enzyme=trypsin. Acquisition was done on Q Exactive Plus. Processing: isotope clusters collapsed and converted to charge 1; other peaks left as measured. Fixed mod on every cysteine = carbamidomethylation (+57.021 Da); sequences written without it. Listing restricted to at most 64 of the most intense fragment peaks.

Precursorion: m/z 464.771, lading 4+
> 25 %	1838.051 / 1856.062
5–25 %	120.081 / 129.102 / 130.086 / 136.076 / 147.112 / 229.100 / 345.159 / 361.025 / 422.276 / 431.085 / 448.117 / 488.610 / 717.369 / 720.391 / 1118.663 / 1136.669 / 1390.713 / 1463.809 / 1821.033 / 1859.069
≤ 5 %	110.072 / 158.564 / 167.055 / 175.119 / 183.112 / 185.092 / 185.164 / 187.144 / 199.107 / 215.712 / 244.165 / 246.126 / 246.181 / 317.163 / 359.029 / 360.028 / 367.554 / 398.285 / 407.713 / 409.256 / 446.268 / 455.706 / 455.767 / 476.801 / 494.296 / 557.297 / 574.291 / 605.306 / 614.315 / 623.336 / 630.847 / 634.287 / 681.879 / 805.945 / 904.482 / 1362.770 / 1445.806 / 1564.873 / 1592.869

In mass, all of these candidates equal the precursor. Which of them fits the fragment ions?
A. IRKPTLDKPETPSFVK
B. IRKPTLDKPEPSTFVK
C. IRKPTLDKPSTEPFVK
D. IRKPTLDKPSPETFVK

IRKPTLDKPSPETFVK, choice D.

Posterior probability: 99%
Matched peaks:
* 120.08 = imm(F)
* 129.10 = y1-H2O
* 130.09 = y1-NH3
* 147.11 = y1
* 246.18 = y2
* 398.29 = b3
* 476.80 = b8²⁺
* 488.61 = b13³⁺
* 494.30 = y4
* 623.34 = y5
* 630.85 = y11²⁺
* 681.88 = b12²⁺
* 720.39 = y6
* 805.95 = b14²⁺
* 904.48 = y8
* 1118.66 = b10-H2O
* 1136.67 = b10
* 1362.77 = b12
* 1445.81 = b13-H2O
* 1463.81 = b13
* 1592.87 = b14-H2O
* 1856.06 = parent